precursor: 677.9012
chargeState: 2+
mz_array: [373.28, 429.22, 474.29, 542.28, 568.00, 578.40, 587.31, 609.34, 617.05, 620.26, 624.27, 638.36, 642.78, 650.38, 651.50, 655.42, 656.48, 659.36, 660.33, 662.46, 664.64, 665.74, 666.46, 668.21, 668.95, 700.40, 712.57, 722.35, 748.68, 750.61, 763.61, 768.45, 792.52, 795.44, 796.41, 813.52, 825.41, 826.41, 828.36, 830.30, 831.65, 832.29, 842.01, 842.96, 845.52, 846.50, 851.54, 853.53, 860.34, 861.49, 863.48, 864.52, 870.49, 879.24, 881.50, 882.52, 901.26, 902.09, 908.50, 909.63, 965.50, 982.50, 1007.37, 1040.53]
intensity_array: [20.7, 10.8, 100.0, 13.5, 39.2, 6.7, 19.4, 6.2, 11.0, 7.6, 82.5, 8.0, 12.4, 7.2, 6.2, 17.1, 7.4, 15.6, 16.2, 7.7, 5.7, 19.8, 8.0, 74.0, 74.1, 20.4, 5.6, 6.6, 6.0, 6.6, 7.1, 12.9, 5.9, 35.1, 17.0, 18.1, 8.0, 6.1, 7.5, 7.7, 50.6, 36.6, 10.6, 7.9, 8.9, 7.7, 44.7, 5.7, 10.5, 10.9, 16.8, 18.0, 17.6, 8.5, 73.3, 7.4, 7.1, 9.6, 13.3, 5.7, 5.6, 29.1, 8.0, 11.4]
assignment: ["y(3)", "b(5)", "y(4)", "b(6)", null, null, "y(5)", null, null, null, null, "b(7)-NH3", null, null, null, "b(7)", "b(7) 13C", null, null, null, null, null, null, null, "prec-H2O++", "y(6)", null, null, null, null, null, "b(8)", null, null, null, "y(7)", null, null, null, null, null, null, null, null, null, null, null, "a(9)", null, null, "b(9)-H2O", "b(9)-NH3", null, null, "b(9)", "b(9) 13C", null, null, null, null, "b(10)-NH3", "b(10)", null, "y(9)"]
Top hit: GSAVNLLLITPEK, very strong
Formula: C61H107N15O19 | Monoisotopic mass: 1353.7868 Da | Backbone bonds with an ion: 7 of 12 | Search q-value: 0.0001 | Precursor neutral mass: 1353.788 Da

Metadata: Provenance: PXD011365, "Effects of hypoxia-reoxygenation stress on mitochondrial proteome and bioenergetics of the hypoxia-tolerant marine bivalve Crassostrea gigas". Material from Magallana gigas was analysed. Conditions of this sample: material: gill mitochondria; extract: phosphoprotein-enriched mitochondrial proteins. The protease used was trypsin. Low-resolution MS/MS; allow 0.5 m/z on fragment masses.